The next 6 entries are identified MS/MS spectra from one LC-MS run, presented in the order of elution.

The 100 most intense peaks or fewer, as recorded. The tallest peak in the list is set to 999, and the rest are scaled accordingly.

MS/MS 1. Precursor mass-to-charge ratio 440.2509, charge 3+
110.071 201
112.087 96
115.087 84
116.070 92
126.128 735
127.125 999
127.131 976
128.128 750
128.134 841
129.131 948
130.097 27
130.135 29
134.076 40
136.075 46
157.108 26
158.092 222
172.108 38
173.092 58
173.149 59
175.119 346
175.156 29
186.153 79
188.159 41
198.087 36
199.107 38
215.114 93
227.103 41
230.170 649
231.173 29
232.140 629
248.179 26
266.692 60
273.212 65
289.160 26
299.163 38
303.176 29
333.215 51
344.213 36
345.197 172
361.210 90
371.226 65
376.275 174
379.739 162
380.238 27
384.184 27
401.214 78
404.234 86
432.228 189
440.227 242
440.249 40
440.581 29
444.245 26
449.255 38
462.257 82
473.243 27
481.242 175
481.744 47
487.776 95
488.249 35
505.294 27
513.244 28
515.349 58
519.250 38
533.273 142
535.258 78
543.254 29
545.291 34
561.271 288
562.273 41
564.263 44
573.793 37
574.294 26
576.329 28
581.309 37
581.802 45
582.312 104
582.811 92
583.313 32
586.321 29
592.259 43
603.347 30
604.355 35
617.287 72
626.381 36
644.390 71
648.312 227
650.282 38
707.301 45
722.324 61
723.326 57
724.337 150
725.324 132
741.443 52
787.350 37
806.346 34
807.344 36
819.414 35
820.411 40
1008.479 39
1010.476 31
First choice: (tmt)-DSEPERK(tmt)
Conf.: 98%
Runners-up: nothing close
Molecular formula: C50[13C]8H97N13[15N]2O19 | Calculated monoisotopic mass: 1317.7294 Da | Precursor error: +1.1 ppm | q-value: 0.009
Matched peaks:
R-NH3 immonium	112.09
reporter ion	126.13
reporter ion	127.13
reporter ion	127.13
reporter ion	128.13
reporter ion	128.13
reporter ion	129.13
reporter ion	130.14
intact tag	230.17
intact tag M+1	231.17
y2^2	266.69
b1	345.20
y4-NH3^2	371.23
y1	376.28
y4^2	379.74
y4^2 M+1	380.24
a2	404.23
b2	432.23
precursor^3	440.25
precursor^3 M+1	440.58
y6^2	487.78
y2-NH3	515.35
a3	533.27
b3	561.27
b3 M+1	562.27
y3-NH3	644.39
y4-NH3	741.44

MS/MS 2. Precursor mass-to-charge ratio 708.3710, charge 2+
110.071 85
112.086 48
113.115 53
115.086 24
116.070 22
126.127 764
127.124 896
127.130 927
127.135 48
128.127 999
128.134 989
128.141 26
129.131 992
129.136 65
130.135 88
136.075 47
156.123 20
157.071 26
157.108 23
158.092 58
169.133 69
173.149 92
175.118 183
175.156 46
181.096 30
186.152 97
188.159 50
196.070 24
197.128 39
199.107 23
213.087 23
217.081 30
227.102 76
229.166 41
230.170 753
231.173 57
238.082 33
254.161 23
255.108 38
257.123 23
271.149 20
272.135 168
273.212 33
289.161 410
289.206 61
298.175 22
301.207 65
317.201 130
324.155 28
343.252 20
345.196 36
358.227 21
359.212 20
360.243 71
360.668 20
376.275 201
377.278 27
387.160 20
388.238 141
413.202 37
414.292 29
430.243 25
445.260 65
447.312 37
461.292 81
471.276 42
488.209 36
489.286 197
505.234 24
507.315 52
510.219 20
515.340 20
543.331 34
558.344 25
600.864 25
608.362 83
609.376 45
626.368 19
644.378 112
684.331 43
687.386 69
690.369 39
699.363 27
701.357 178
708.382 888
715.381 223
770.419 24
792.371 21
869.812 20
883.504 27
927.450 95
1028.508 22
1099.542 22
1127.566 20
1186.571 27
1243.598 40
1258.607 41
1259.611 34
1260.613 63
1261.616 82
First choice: (tmt)-SATPEPVTDNR
Conf.: 99%
Runners-up: nothing close
Molecular formula: C56[13C]4H99N16[15N]O22 | Calculated monoisotopic mass: 1414.7255 Da | Precursor error: +1.4 ppm | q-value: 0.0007
Matched peaks:
R-NH3 immonium	112.09
reporter ion	126.13
reporter ion	127.12
reporter ion	127.13
reporter ion	127.14
reporter ion	128.13
reporter ion	128.13
reporter ion	128.14
reporter ion	129.13
reporter ion	129.14
reporter ion	130.14
y1-H2O	157.11
y1-NH3	158.09
y1	175.12
intact tag	230.17
intact tag M+1	231.17
y2-H2O	271.15
y2-NH3	272.14
y2	289.16
a1	289.21
PVT internal	298.18
b1	317.20
PEP internal	324.16
a2	360.24
y3-NH3	387.16
b2	388.24
PVTD internal	413.20
a3	461.29
b3-H2O	471.28
y4-NH3	488.21
b3	489.29
y4	505.23
y6-NH3	684.33
a5	687.39
precursor-H2O^2	699.36
y6	701.36
b5	715.38
y8	927.45
y9	1028.51
y10	1099.54
b9	1127.57

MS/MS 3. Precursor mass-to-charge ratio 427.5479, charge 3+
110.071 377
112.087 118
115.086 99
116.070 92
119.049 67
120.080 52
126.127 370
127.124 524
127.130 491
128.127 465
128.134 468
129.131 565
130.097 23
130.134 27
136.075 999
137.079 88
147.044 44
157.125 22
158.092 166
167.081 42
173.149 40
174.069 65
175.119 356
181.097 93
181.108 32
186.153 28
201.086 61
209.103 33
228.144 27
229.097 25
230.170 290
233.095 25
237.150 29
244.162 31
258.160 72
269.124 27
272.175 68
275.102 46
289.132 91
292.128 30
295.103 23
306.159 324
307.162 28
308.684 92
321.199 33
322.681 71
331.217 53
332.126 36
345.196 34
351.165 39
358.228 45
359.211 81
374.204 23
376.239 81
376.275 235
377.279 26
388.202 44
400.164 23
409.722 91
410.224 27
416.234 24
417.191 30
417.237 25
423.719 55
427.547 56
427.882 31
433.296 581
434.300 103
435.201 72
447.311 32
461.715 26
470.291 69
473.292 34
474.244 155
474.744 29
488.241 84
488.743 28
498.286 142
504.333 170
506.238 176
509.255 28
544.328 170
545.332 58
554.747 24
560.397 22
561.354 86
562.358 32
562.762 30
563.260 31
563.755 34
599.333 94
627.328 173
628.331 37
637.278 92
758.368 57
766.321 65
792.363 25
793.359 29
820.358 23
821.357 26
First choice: (tmt)-EREMAEMR
Conf.: 99%
Runners-up: nothing close
Molecular formula: C48[13C]4H90N15[15N]O17S2 | Calculated monoisotopic mass: 1279.6216 Da | Precursor error: +0.2 ppm | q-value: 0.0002
Matched peaks:
R-NH3 immonium	112.09
reporter ion	126.13
reporter ion	127.12
reporter ion	127.13
reporter ion	128.13
reporter ion	128.13
reporter ion	129.13
reporter ion	130.13
y1-NH3	158.09
y1	175.12
intact tag	230.17
b2^2	258.16
y2-NH3	289.13
y2	306.16
y2 M+1	307.16
b3^2	322.68
a1	331.22
EMA internal	332.13
b1	359.21
b4^2	388.20
y3-H2O	417.19
b5^2	423.72
precursor^3	427.55
precursor^3 M+1	427.88
y3	435.20
y7^2	461.72
b6^2	488.24
b6^2 M+1	488.74
b2-NH3	498.29
y4	506.24
b3-NH3	627.33
b3-NH3 M+1	628.33
y5	637.28
b4-NH3	758.37
y6	766.32

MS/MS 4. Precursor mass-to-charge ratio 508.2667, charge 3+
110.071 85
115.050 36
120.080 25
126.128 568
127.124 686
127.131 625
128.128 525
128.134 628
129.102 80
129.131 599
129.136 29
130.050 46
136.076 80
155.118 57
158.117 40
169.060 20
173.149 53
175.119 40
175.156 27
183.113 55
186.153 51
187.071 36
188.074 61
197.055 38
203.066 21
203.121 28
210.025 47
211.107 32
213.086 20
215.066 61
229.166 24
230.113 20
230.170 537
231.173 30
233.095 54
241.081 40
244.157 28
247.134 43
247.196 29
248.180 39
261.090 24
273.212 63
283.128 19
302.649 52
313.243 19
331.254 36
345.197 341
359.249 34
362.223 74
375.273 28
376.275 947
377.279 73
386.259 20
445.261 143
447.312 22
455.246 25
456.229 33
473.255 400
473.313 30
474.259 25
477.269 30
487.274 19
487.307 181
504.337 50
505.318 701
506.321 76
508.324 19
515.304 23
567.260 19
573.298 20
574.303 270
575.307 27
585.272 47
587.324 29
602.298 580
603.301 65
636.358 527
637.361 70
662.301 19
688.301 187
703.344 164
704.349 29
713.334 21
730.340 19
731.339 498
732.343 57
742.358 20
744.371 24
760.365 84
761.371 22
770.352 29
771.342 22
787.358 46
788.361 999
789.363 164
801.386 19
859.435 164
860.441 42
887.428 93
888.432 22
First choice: (tmt)-DQEEGVMEK(tmt)
Conf.: 99%
Runners-up: nothing close
Molecular formula: C58[13C]8H109N13[15N]2O23S | Calculated monoisotopic mass: 1521.7751 Da | Precursor error: +2.1 ppm | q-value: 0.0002
Matched peaks:
reporter ion	126.13
reporter ion	127.12
reporter ion	127.13
reporter ion	128.13
reporter ion	128.13
reporter ion	129.13
reporter ion	129.14
EG-H2O internal	169.06
EG internal	187.07
intact tag	230.17
intact tag M+1	231.17
ME-CO internal	233.10
y2-H2O^2	244.16
ME internal	261.09
b1	345.20
y1-NH3	359.25
y1	376.28
y1 M+1	377.28
a2	445.26
b2-H2O	455.25
b2-NH3	456.23
b2	473.26
b2 M+1	474.26
y2-H2O	487.31
y2	505.32
y2 M+1	506.32
a3	574.30
a3 M+1	575.31
b3-NH3	585.27
b3	602.30
b3 M+1	603.30
y3	636.36
y3 M+1	637.36
a4	703.34
a4 M+1	704.35
b4-H2O	713.33
b4	731.34
b4 M+1	732.34
a5	760.37
a5 M+1	761.37
b5-H2O	770.35
b5-NH3	771.34
b5	788.36
b5 M+1	789.36
a6	859.44
a6 M+1	860.44
b6	887.43
b6 M+1	888.43

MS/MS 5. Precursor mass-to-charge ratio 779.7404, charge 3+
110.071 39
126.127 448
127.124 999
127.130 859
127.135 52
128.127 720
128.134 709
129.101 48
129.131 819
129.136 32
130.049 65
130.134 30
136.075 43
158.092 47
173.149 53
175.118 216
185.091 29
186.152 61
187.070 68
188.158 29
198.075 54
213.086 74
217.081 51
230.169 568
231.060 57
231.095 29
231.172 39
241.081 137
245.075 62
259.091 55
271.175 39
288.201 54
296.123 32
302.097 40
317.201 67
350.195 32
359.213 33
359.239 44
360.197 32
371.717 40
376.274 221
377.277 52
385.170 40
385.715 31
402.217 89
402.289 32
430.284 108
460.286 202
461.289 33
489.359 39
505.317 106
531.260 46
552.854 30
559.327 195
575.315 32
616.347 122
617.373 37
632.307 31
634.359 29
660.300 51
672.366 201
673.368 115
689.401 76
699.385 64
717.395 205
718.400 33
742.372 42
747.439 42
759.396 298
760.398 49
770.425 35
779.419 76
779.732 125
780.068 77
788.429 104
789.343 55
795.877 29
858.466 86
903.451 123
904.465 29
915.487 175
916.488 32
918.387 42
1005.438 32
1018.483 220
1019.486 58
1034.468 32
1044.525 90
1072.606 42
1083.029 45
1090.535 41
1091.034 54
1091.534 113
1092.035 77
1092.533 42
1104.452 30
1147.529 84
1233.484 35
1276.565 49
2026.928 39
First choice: (tmt)-GDEEEEGEEK(tmt)LEEK(tmt)
Conf.: 90%
Runners-up: nothing close
Molecular formula: C90[13C]12H164N19[15N]3O39 | Calculated monoisotopic mass: 2336.1840 Da | Precursor error: +6.6 ppm | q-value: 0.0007
Matched peaks:
reporter ion	126.13
reporter ion	127.12
reporter ion	127.13
reporter ion	127.14
reporter ion	128.13
reporter ion	128.13
reporter ion	129.13
reporter ion	129.14
reporter ion	130.13
intact tag	230.17
intact tag M+1	231.17
y1	376.27
y1 M+1	377.28
b2	402.22
y2	505.32
b3	531.26
y5^2	552.85
y3-H2O	616.35
y6^2	617.37
a4	632.31
y3	634.36
b4	660.30
y4	747.44
precursor^3	779.73
precursor^3 M+1	780.07
b5	789.34
b10^2	795.88
b6	918.39
b8	1104.45
b9	1233.48

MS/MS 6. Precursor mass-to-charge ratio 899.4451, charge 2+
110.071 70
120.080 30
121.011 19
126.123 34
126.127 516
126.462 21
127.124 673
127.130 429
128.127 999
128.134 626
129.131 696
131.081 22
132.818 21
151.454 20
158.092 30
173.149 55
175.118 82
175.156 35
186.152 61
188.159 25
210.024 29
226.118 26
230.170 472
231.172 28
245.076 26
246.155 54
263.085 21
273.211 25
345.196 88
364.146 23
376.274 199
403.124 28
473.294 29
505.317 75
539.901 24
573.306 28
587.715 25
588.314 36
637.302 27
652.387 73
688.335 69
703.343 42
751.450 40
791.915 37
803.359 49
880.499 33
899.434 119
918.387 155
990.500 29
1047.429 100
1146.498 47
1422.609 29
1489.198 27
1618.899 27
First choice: (tmt)-SRY(ph)SDLDFEK(tmt)
Conf.: 95%
Runners-up: nothing close
Molecular formula: C71[13C]8H123N16[15N]2O27P | Calculated monoisotopic mass: 1796.8752 Da | Precursor error: +0.3 ppm | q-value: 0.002
Matched peaks:
F immonium	120.08
reporter ion	126.12
reporter ion	126.13
reporter ion	127.12
reporter ion	127.13
reporter ion	128.13
reporter ion	128.13
reporter ion	129.13
intact tag	230.17
intact tag M+1	231.17
y1	376.27
y2	505.32
y3	652.39
a3	688.34
b4	803.36
y5	880.50
b5	918.39
b7	1146.50
b9	1422.61

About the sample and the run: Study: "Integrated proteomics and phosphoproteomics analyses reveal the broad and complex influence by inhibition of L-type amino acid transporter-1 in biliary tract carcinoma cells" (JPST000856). The specimen is from Homo sapiens. Recorded for this sample: strain: KKU-055; material: biliary tract cancer cells; extract: whole proteome. Proteolytic enzyme: trypsin. Instrument | Q Exactive.